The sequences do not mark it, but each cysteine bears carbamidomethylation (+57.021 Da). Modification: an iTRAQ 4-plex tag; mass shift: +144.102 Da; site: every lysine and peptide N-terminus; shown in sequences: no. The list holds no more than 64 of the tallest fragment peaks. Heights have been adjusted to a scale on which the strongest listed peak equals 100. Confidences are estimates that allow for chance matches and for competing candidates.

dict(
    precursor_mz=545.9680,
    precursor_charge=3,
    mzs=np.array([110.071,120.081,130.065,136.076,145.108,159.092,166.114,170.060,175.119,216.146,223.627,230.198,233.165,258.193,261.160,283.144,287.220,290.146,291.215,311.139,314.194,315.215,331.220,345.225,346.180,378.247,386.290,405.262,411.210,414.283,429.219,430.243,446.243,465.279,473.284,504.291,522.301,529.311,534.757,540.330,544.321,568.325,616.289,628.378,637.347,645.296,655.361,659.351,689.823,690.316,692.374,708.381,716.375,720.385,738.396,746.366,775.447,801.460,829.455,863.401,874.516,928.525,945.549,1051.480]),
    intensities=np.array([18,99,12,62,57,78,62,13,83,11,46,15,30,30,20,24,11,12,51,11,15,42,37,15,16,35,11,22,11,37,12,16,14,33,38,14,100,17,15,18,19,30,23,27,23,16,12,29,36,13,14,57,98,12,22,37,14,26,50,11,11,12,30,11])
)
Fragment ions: 291.215 y(1) +K | 378.247 y(2) +S | 465.279 y(3) +S | 522.301 y(4) +G | 708.381 y(5) +W | 345.225 b(2) +SI | 473.284 b(3) +Q | 544.321 b(4) +A | 659.351 b(5) +D | 716.375 b(6) +G | 829.455 b(7) +L | 928.525 b(8) +V | 504.291 y(4)-H2O | 346.180 y(5)-NH3²⁺ | 801.460 a(7) | 159.092 W immonium | 145.108 tag ion
Putative peptide: SIQADGLVWGSSK
Certainty: 0.99
Molecular formula: C67[13C]6H118N18[15N]2O22
Monoisotopic mass: 1634.8872 Da
Share of listed intensity explained: 38%
Bonds covered: 11 of 12
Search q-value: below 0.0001
Neutral mass: 1634.882 Da

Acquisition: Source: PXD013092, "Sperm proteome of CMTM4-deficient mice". Derived from Mus musculus. Proteolysis was carried out with trypsin. Data were collected on Q Exactive.